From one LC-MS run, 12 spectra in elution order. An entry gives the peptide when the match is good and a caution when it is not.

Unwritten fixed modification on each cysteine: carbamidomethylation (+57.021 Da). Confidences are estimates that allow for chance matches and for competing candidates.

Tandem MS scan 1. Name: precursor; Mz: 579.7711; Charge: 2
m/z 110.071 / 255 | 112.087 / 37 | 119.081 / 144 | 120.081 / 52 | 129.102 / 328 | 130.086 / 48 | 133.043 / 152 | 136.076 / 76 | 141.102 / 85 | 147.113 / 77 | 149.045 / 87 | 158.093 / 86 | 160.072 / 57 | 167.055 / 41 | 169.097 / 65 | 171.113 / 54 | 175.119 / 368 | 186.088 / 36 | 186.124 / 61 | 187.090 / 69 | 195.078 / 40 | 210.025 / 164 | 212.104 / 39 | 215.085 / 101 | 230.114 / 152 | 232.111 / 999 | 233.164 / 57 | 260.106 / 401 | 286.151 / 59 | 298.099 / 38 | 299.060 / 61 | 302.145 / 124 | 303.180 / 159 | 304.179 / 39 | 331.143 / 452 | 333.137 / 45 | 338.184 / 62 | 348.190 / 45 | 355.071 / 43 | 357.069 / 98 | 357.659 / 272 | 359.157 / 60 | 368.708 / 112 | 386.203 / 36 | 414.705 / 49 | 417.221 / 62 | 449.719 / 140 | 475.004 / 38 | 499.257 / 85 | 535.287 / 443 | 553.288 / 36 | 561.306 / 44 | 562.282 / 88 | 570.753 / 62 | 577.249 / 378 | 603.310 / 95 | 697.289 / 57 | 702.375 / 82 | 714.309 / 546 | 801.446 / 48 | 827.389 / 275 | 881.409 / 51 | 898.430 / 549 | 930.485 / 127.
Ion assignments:
a2 232.111
y7 898.430
y5 714.309
b3 331.143
b2 260.106
y4 577.249
y1 175.119
y6 827.389
y5^2+ 357.659
imm. H 110.071
y2 303.180
a1 133.043
y7^2+ 449.719
y1-17 158.093
y8^2+ 499.257
y3 417.221
p-17^2+ 570.753
y2-17 286.151
y5-17 697.289
internal VA 171.113
y7-17 881.409
internal HC 298.099
imm. R-17 112.087
Candidate sequences:
* CVALHCNQR isolated at M+1 - 0.99
Modified residues: only the fixed ones
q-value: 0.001

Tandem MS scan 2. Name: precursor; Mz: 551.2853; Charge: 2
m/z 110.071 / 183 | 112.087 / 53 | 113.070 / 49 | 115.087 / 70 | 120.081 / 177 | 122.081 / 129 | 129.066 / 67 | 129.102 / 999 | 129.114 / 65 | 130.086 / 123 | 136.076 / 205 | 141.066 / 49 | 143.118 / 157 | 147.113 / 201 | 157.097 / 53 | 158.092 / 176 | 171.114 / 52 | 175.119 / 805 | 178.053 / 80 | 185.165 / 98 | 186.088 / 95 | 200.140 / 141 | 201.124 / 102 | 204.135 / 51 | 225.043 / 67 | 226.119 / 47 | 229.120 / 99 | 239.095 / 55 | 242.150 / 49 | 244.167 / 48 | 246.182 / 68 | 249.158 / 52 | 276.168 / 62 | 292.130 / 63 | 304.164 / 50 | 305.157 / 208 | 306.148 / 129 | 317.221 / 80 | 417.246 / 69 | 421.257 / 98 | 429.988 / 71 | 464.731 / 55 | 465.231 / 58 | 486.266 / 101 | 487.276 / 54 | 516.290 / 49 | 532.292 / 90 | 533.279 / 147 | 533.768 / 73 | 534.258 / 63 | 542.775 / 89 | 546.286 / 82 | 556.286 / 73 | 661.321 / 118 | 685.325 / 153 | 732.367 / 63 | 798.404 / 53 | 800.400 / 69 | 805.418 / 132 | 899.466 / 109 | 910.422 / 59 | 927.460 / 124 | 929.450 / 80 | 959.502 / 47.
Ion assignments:
a2 129.102
y1 175.119
y1-17 158.092
b6 685.325
b8 927.460
y5 661.321
p-17^2+ 542.775
y4 546.286
b5 556.286
y3 417.246
y6-17 800.400
imm. R 129.114
b8-17 910.422
y7-17^2+ 13C 465.231
y7-17^2+ 464.731
b2 157.097
imm. R-17 112.087
b7 798.404
y2 304.164
Candidate sequences:
* GVQRN[Deamidated]EIER - 0.99
Modified residues: deamidation on N5
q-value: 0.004

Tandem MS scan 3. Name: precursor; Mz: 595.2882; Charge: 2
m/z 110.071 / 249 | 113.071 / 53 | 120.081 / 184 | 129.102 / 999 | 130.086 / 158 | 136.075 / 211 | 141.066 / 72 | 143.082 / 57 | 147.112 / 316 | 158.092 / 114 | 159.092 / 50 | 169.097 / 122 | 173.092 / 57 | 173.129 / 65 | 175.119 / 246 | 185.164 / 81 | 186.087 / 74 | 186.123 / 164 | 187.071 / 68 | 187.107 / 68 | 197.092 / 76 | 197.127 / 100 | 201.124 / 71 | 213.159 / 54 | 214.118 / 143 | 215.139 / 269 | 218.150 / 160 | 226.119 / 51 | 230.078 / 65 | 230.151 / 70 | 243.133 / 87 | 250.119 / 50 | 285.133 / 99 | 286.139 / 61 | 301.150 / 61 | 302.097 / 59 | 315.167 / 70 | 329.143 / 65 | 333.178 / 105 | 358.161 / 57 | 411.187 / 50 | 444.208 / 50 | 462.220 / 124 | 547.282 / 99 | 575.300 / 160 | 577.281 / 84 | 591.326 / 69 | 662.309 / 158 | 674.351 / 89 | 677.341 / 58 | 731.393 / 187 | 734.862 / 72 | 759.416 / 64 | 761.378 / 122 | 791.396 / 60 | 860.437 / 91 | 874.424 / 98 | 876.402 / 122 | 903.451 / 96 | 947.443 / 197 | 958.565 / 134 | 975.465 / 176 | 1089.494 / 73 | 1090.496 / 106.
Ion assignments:
y1-18 129.102
y1 147.112
y7 731.393
y9 975.465
a2 186.123
y5 575.300
y2 218.150
y1-17 130.086
b2 214.118
y4 462.220
y10 13C 1090.496
y3 333.178
y8 860.437
b2-17 197.092
y10 1089.494
y2-17 201.124
y3-18 315.167
b3 329.143
internal EGV 286.139
a3 301.150
internal DEG 302.097
internal IED 358.161
y4-18 444.208
Candidate sequences:
* VNDEGVIEDAK isolated at M+1 - 0.99
Modified residues: none
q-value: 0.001

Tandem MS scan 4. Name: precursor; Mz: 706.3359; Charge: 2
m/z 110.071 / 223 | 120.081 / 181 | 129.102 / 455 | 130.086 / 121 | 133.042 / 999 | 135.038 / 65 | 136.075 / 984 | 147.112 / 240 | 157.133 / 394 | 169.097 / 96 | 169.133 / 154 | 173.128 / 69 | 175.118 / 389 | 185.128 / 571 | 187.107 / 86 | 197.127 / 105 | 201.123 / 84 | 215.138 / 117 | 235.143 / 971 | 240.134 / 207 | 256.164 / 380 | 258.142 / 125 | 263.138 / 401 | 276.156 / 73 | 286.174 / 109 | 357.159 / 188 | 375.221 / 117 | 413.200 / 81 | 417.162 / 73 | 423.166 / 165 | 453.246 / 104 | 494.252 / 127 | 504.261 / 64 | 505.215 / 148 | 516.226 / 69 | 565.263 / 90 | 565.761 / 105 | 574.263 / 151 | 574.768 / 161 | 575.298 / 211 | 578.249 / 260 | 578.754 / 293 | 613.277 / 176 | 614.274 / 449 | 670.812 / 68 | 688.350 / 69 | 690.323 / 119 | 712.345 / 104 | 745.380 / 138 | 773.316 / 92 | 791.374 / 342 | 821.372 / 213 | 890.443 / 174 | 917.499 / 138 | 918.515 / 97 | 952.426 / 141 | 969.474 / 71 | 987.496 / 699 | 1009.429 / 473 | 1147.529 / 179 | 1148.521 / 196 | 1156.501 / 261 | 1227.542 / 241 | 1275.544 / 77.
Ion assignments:
imm. C(cam) 133.042
imm. Y 136.075
a2 235.143
y9 987.496
y1-18 129.102
b2 263.138
y7 791.374
y1 147.112
y5 575.298
internal VCP 357.159
y10 1147.529
internal PVTDAE 613.277
y8 890.443
b3 423.166
y10^2+ 13C 574.768
y10^2+ 574.263
y9^2+ 494.252
y2-18 258.142
y1-17 130.086
y6 690.323
y3 375.221
y10-17^2+ 565.761
y10-18^2+ 565.263
internal PVTD 413.200
y2 276.156
internal TDAE 417.162
y9-18 969.474
y4 504.261
Candidate sequences:
* YVCPVTDAEVEK isolated at M+2 - 0.99
Modified residues: only the fixed ones

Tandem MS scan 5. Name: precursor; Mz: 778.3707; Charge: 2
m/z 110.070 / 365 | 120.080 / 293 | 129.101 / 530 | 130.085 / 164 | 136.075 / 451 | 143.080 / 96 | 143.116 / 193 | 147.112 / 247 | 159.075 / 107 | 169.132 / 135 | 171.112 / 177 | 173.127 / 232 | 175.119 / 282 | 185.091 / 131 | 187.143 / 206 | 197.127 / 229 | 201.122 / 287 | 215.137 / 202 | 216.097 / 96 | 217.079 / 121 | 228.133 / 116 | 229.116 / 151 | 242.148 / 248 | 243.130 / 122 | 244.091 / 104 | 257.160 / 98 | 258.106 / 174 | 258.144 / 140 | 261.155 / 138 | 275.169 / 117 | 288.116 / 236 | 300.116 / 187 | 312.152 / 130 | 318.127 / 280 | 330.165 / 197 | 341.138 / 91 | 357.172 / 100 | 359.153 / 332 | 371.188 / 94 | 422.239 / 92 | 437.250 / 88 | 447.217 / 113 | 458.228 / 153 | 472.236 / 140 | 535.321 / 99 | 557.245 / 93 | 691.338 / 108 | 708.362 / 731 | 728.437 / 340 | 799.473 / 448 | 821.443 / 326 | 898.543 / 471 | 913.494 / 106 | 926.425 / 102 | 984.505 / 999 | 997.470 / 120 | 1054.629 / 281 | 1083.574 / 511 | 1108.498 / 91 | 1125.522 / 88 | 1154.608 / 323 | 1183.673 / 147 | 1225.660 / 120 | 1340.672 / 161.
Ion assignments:
y1-18 129.101
y3-17 359.153
imm. F 120.080
b3 318.127
y1 147.112
b3-18 300.116
y1-17 130.085
y2 261.155
b2-18 185.091
y9 997.470
y4 447.217
y8 926.425
y10-17 1108.498
y10 1125.522
Candidate sequences:
* TTDIQAANFFAN[Deamidated]NK - 0.85
* TTDIQAANFFANN[Deamidated]K - 0.10
The fragments leave the site open.
Modified residues: deamidation on N12
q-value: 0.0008

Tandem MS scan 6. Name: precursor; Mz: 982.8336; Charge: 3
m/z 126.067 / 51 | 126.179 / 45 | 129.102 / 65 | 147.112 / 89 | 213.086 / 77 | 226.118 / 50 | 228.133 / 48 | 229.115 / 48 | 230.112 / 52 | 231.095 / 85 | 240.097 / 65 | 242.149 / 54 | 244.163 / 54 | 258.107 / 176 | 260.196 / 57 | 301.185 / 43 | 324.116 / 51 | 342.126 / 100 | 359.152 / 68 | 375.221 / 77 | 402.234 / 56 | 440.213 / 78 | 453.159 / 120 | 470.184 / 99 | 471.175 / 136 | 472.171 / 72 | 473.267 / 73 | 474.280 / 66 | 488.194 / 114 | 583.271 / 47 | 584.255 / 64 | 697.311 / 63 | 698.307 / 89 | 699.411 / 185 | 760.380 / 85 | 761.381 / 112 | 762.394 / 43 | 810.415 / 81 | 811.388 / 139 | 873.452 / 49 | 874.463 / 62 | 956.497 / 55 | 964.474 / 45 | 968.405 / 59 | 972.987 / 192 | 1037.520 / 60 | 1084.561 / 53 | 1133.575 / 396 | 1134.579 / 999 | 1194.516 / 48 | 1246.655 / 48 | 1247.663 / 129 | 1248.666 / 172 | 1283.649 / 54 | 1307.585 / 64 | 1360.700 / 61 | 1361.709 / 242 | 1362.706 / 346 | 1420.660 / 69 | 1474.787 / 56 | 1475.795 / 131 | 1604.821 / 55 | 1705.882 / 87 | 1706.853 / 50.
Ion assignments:
y1 147.112
y3 375.221
b13 1420.660
y1-18 129.102
b12 1307.585
b9 968.405
y2 260.196
y8 956.497
y11 1283.649
y9 1084.561
b11 1194.516
Candidate sequences:
* DASLEM[Oxidation]PHAPEILLQAQQEQPQVDIK isolated at M+2 - 0.85
Modified residues: oxidation on M6

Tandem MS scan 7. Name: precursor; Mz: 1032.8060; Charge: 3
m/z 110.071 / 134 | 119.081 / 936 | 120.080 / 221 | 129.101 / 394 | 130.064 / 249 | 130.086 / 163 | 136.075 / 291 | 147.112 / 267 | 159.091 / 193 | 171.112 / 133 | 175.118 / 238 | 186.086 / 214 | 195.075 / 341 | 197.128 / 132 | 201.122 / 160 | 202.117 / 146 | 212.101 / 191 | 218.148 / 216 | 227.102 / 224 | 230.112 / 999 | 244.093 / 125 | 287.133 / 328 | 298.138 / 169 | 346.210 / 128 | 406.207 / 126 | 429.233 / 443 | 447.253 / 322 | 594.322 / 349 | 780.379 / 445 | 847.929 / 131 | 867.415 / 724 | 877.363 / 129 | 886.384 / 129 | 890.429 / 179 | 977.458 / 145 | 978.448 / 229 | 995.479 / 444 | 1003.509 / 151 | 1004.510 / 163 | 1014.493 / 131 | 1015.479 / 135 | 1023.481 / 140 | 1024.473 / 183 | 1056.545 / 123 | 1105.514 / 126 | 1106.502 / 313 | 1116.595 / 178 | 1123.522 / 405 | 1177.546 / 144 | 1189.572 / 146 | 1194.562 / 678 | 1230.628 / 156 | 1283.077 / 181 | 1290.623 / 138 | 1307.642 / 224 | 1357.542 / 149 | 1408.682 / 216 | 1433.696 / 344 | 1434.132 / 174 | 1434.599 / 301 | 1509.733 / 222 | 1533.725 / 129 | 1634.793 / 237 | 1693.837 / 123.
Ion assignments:
b2 230.112
y8 867.415
y11 1194.562
y7 780.379
y9 995.479
y10 1123.522
y1-18 129.101
y5 594.322
b3 287.133
y4 447.253
y10-17 1106.502
y1 147.112
y9-17 978.448
y12 1307.642
y14 1509.733
imm. F 120.080
y2 218.148
y13 1408.682
internal QG 186.086
imm. W 159.091
b2-18 212.101
y1-17 130.086
y2-17 201.122
a2 202.117
y9-18 977.458
y11-17 1177.546
y12-17 1290.623
imm. H 110.071
internal AV 171.112
y3 346.210
y10-18 1105.514
Candidate sequences:
* TQGFDDAVEAHDNWTTLAQQSGEFTQAK isolated at M+1 - 0.85
* TQGFDDAVEAHDN[Deamidated]WTTLAQQSGEFTQAK - 0.10
The 1 Da shift has two readings: isotope or deamidation.
Modified residues: none
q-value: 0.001

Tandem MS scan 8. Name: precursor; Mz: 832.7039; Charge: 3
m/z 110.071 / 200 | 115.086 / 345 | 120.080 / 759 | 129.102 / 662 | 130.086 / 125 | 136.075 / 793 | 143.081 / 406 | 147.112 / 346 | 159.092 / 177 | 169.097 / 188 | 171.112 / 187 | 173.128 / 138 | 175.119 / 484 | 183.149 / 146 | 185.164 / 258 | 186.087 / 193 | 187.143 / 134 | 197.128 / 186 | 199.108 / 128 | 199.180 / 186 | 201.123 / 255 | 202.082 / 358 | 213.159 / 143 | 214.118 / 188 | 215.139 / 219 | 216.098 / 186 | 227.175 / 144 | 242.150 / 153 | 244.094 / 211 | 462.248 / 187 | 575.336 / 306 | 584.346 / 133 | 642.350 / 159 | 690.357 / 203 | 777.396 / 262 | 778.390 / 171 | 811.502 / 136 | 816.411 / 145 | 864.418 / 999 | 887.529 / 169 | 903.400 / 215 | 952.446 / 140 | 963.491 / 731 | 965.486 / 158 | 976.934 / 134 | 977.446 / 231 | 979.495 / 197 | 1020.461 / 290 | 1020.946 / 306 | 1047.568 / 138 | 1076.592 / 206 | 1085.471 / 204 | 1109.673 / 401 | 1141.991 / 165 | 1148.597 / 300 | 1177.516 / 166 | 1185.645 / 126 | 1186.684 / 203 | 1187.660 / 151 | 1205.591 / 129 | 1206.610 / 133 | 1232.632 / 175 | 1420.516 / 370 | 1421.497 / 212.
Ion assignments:
y8 864.418
imm. Y 136.075
imm. F 120.080
y9 963.491
y1 175.119
b2 143.081
b13 1420.516
a2 115.086
y5 575.336
y18^2+ 1020.461
y7 777.396
internal IV-28 185.164
y16^2+ 903.400
internal NE 244.094
y6 690.357
internal AN 186.087
b3 214.118
y4 462.248
internal NE-28 216.098
y21^2+ 1177.516
y20^2+ 1141.991
internal IV 213.159
y17^2+ 976.934
Candidate sequences:
* AAANESFGYNEDEIVSSDIVGMR with a sodium ion in place of a proton (+21.982 Da); the site is not settled - 0.90

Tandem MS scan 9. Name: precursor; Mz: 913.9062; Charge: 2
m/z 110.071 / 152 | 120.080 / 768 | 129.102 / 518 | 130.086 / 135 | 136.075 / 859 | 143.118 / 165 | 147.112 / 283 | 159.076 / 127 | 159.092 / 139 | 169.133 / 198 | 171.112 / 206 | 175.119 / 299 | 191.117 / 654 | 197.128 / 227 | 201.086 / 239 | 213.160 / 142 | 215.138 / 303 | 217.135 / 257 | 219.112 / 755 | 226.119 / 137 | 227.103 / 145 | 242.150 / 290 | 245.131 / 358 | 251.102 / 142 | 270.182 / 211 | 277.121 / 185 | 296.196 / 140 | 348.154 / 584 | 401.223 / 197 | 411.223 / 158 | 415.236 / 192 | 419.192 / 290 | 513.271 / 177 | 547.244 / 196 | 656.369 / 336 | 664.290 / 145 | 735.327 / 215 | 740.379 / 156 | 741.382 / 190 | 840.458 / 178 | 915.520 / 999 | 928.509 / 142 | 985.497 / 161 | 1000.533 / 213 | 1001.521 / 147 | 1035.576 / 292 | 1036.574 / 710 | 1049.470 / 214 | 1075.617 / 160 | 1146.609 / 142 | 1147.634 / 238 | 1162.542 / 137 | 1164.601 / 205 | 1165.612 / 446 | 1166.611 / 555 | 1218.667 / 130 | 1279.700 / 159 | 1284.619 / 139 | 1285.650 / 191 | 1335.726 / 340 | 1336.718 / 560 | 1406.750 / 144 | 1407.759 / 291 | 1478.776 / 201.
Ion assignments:
imm. Y 136.075
y1-18 129.102
y1 147.112
y6 735.327
y8 1049.470
y5 664.290
imm. W 159.092
y9 1162.542
y1-17 130.086
a2 159.076
Candidate sequences:
* ADYDAELWQAMEQEK - 0.60

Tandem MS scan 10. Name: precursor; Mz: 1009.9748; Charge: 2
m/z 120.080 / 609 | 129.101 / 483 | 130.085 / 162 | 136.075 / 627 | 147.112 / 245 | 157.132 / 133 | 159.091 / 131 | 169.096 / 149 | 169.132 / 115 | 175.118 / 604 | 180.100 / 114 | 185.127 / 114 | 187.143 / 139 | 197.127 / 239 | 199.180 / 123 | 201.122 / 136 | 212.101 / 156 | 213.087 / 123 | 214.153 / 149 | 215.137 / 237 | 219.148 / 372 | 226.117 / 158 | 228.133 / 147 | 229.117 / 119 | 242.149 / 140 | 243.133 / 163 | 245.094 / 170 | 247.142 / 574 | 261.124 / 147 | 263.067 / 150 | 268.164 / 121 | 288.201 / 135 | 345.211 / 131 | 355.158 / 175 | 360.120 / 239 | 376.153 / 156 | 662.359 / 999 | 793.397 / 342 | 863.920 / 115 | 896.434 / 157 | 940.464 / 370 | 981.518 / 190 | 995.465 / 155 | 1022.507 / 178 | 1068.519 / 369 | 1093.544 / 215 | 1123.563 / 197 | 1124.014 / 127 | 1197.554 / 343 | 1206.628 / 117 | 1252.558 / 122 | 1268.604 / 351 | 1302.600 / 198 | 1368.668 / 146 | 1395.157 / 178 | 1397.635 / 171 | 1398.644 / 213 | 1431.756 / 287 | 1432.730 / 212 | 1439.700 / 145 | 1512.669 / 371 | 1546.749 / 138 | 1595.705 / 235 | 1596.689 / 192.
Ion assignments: -
Candidate sequences: no confident match

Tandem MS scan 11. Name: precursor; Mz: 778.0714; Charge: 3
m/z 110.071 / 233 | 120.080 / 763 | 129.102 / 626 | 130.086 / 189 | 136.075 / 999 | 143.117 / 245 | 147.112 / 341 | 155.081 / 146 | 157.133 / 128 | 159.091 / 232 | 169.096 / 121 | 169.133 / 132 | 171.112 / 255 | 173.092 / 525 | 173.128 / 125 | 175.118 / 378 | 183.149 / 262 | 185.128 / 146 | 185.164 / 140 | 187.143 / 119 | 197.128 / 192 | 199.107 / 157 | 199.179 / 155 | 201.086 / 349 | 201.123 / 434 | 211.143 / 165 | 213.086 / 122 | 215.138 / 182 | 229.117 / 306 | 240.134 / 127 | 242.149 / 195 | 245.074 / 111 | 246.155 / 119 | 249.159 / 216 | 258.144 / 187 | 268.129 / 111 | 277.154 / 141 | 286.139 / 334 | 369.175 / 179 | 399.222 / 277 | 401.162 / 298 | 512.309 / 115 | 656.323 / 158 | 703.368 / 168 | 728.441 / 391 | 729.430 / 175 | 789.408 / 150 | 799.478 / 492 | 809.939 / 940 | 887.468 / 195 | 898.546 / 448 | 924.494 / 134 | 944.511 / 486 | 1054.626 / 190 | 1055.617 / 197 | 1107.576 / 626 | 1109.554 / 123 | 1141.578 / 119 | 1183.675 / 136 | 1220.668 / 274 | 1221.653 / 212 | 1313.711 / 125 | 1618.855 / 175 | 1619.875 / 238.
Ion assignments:
imm. Y 136.075
y15^2+ 809.939
y10 1107.576
a2 173.092
y9 944.511
y1 175.118
b2 201.086
internal N[Deamidated]GI 286.139
internal N[Deamidated]GID 401.162
internal GIDI 399.222
y11 1220.668
internal GAL 242.149
y15 1618.855
y6 703.368
y2 246.155
internal PTSLI 512.309
Candidate sequences:
* AEN[Deamidated]GIDIPTSLIYGALAKEEAR - 0.90
Modified residues: deamidation on N3

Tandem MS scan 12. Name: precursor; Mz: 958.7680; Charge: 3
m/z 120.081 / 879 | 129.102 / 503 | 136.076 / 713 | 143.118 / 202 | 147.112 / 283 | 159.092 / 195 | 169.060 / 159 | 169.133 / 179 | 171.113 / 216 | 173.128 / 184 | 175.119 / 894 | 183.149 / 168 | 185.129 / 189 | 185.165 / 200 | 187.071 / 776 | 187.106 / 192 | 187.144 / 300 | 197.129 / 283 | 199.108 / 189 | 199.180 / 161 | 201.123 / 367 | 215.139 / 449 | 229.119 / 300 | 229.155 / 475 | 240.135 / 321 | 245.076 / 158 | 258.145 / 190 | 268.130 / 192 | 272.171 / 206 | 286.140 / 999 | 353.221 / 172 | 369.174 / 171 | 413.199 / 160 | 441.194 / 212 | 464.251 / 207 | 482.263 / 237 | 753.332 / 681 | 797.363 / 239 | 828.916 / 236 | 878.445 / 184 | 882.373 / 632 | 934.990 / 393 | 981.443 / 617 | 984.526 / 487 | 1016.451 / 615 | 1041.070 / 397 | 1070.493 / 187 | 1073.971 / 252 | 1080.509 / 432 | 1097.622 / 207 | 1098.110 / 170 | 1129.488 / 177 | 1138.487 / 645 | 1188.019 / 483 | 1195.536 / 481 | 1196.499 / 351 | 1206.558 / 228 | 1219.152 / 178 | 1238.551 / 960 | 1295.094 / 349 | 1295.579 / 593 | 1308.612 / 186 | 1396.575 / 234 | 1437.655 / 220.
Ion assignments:
b3 286.140
y22^2+ 1238.551
y1 175.119
imm. F 120.081
b2 187.071
y6 753.332
y20^2+ 1138.487
y7 882.373
y8 981.443
y18^2+ 1016.451
y21^2+ 1188.019
y10 1195.536
internal IT 215.139
y9 1080.509
internal TV 201.123
y23^2+ 1295.094
internal VE 229.119
internal IT-28 187.144
internal IT-18 197.129
y19^2+ 1073.971
b5-18 482.263
b14 1437.655
internal GL 171.113
internal GL-28 143.118
b3-18 268.130
a3 258.145
y11 1308.612
internal TV-28 173.128
y20-18^2+ 1129.488
b2-18 169.060
internal ED 245.076
Candidate sequences:
* EGVITVEDGTGLEDELDVVEGMQFDR plus a sodium ion in place of a proton (+21.982 Da), site not determined - 0.90

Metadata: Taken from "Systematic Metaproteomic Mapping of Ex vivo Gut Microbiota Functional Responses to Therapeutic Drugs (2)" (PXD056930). The sample: organism: human gut metagenome; material: feces (ex vivo cultured gut microbiota). Proteolytic enzyme: trypsin. Spectra were acquired by HCD fragmentation; the instrument was Orbitrap Exploris 480.